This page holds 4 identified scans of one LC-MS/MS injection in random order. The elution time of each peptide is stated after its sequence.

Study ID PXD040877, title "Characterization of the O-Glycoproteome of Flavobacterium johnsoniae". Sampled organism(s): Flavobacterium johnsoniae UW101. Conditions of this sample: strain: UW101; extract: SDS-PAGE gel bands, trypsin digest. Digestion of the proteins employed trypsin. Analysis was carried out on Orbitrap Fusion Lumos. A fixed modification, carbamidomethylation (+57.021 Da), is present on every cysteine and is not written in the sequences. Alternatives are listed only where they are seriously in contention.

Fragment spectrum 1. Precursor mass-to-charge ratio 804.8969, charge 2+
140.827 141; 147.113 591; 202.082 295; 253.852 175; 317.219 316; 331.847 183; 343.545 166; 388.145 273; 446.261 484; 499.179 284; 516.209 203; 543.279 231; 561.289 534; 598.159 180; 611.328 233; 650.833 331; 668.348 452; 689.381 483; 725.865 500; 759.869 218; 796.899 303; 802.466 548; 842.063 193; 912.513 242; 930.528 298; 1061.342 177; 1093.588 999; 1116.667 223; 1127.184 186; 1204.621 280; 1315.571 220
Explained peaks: {"y1+ +K": 147.11, "y3+ +GI": 317.22, "y4+ +E": 446.26, "y5+ +D": 561.29, "y6+ +K": 689.38, "y7+ +L": 802.47, "y8+ +Q": 930.53, "y9+ +Y": 1093.59, "y10++ +Q": 611.33, "y11++ +N": 668.35, "y12++ +N[Deamidated]": 725.87, "b4+": 388.15, "b5+ +Q": 516.21, "y5-H2O+": 543.28, "y8-H2O+": 912.51, "y10-NH3+": 1204.62, "b5-NH3+": 499.18}
Candidate sequences:
  TGN[Deamidated]NQYQLKDEGIK: very likely, 90%
  TGNN[Deamidated]QYQLKDEGIK: long shot, 10%
Elution time: 23.8 minutes

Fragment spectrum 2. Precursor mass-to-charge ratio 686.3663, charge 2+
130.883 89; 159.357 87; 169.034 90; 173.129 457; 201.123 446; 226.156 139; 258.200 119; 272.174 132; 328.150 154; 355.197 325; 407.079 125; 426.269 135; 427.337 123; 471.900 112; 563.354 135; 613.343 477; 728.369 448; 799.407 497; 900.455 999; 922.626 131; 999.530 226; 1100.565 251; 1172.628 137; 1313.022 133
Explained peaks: {"y2+ +PR": 272.17, "y5+ +LNN": 613.34, "y6+ +N[Deamidated]": 728.37, "y7+ +A": 799.41, "y8+ +T": 900.46, "y9+ +V": 999.53, "b2+ +SI": 201.12, "b11+": 1100.57, "b4-H2O+": 355.20, "a2+": 173.13}
Candidate sequences:
  SIATVTAN[Deamidated]LNNPR: very likely, 95%
Elution time: 29.0 minutes

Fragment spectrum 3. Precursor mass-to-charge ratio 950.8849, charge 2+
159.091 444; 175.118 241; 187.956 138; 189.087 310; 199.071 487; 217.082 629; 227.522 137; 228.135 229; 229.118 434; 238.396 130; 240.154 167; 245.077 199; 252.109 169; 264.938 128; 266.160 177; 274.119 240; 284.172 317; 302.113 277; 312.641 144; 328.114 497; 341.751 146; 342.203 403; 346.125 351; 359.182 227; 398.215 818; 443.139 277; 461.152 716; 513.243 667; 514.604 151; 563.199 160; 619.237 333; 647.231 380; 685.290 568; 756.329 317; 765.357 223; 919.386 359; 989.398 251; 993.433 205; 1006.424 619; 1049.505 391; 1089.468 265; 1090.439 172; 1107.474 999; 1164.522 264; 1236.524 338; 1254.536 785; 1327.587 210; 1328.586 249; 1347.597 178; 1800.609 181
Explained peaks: {"y2+ +HK": 284.17, "y3+ +N": 398.22, "y4+ +N[Deamidated]": 513.24, "y6+ +GD": 685.29, "y7+ +A": 756.33, "y8+ +Y": 919.39, "y9+ +S": 1006.42, "y10+ +T": 1107.47, "y11+ +F": 1254.54, "b2+ +DT": 217.08, "b3+ +E": 346.13, "b4+ +D": 461.15, "b5+ +W": 647.23, "y2-H2O+": 266.16, "y9-NH3+": 989.40, "y10-H2O+": 1089.47, "y10-NH3+": 1090.44, "y11-H2O+": 1236.52, "b2-H2O+": 199.07, "b3-H2O+": 328.11, "b4-H2O+": 443.14, "a2+": 189.09, "a5+": 619.24, "int ED": 245.08, "int NH": 252.11, "int DW-CO": 274.12, "int DW": 302.11, "imm. W": 159.09}
Candidate sequences:
  DTEDWFTSYAGDN[Deamidated]NHK: very likely, 95%
Elution time: 35.8 minutes

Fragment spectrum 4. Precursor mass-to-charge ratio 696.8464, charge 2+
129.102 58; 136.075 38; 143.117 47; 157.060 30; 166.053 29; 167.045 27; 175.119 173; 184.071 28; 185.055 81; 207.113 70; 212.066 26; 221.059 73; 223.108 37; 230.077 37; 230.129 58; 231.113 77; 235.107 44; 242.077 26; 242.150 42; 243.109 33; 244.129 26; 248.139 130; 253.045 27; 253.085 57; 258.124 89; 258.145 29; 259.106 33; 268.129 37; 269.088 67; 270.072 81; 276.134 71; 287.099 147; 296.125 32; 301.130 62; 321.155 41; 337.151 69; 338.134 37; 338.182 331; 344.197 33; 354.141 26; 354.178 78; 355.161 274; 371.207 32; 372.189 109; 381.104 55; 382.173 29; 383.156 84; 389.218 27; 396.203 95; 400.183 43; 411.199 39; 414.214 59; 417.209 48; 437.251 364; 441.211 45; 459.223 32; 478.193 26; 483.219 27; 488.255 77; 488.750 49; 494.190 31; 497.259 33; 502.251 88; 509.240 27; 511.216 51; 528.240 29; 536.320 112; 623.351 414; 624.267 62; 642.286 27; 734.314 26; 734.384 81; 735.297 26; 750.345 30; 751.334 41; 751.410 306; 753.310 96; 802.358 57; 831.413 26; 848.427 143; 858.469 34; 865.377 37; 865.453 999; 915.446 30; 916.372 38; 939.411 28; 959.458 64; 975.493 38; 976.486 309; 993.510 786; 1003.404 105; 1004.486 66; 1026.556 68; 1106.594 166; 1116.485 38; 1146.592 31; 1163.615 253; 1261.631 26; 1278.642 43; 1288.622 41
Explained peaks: {"y1+ +R": 175.12, "y2+ +Y": 338.18, "y3+ +V": 437.25, "y4+ +V": 536.32, "y5+ +S": 623.35, "y6+ +Q": 751.41, "y7+ +N": 865.45, "y8+ +Q": 993.51, "y8++": 497.26, "y9+ +L": 1106.59, "y10+ +G": 1163.62, "y11+ +N[Deamidated]": 1278.64, "b2+ +NN[Deamidated]": 230.08, "b3+ +G": 287.10, "b4+ +L": 400.18, "b5+ +Q": 528.24, "b6+ +N": 642.29, "y2-NH3+": 321.16, "y6-NH3+": 734.38, "y7-NH3+": 848.43, "y8-H2O+": 975.49, "y8-NH3+": 976.49, "y8-H2O++": 488.26, "y8-NH3++": 488.75, "y10-NH3+": 1146.59, "b2-H2O+": 212.07, "b3-H2O+": 269.09, "b3-NH3+": 270.07, "b4-H2O+": 382.17, "b4-NH3+": 383.16, "b5-NH3+": 511.22, "b7-NH3+": 753.31, "b9-NH3+": 939.41, "a3+": 259.11, "a4+": 372.19, "int LQ": 242.15, "int QN": 243.11, "imm. Y": 136.08}
Candidate sequences:
  NN[Deamidated]GLQNQSVVYR: near certain, 98%
Elution time: 26.3 minutes